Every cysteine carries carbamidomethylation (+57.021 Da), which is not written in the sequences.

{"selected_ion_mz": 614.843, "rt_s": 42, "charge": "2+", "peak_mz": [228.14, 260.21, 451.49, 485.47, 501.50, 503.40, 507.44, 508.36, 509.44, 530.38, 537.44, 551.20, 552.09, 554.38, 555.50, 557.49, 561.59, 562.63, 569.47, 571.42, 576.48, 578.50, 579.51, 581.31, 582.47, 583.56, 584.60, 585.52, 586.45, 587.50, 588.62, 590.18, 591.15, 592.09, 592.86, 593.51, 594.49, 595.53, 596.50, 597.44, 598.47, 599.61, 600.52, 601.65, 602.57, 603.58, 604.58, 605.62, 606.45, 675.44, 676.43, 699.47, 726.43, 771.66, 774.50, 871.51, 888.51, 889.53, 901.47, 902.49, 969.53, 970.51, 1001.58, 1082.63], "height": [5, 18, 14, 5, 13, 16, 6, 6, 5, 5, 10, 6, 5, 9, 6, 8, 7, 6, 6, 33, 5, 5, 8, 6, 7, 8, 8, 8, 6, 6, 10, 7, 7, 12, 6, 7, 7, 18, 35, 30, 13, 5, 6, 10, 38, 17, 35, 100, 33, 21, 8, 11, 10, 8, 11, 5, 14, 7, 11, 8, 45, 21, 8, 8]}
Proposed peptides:
1. AGVLNVGDKDLK (confidence 99%)
Elemental formula: C53H93N15O18
Monoisotopic mass: 1227.6823 Da
Explained intensity: 40%
Cleavages seen: 7 of 11
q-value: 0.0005
Precursor neutral mass: 1227.671 Da
Residues the ladder does not order: G2-V3, G7-D8, K9-D10, L11-K12
Peak assignments: [(228.14, "b3"), (260.21, "y2"), (501.50, "y9(2+)"), (503.40, "y4"), (537.44, "b6-17"), (554.38, "b6"), (579.51, "y11(2+)"), (593.51, "b7-18"), (605.62, "p-18(2+)"), (675.44, "y6"), (676.43, "y6+i"), (726.43, "b8"), (774.50, "y7"), (871.51, "y8-17"), (888.51, "y8"), (889.53, "y8+i"), (969.53, "b10"), (970.51, "b10+i"), (1001.58, "y9")]

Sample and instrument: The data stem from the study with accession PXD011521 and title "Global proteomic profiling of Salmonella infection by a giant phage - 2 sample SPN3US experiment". Proteolysis: trypsin. Instrument used: LTQ Orbitrap Velos. Low-resolution MS/MS; allow 0.5 m/z on fragment masses.